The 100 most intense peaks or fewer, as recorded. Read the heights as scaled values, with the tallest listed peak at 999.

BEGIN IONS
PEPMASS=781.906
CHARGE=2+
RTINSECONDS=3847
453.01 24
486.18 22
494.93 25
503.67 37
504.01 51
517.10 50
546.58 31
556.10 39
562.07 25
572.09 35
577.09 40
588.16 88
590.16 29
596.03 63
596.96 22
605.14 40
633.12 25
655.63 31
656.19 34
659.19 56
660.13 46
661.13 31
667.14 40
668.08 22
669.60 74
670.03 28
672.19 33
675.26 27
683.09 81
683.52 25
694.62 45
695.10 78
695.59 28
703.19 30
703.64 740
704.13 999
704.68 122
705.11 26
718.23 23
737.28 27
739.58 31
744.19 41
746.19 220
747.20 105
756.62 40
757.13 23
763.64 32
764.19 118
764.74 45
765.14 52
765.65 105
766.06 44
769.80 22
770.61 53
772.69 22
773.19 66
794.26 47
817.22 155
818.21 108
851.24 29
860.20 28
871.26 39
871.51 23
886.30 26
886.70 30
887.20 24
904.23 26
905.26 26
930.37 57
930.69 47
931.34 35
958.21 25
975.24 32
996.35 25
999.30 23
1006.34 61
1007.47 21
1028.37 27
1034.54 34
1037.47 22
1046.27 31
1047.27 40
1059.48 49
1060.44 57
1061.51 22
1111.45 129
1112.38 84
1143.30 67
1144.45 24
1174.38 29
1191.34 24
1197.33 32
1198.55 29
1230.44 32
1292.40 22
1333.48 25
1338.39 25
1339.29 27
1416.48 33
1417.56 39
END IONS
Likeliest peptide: GVPSYEIASAAQELK (0.99)
Modified residues: none | Elemental formula: C69H111N17O24 | Bonds covered: 8 of 14 | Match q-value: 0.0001 | Order not shown by the fragments: G1-V2, P3-Y5, I7-S9, E13-L14
Fragment matches: 704.13 y13(2+), 746.19 y7 or b7, 817.22 b8 or y8, 588.16 y5, 930.37 y9, 659.19 y6, 504.01 b5, 517.10 y4, 1059.48 y10, 605.14 a6, 1416.48 b14, 975.24 b10, 1046.27 b11, 1174.38 b12, 1028.37 b11-H2O, 886.30 b9-H2O, 904.23 b9, 633.12 b6

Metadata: The specimen is from Rhizobium cf. leguminosarum. Digestion enzyme: trypsin. How were the spectra acquired? On LTQ Orbitrap Elite, using CID. Fragment masses are of low resolution, good to about 0.5 m/z.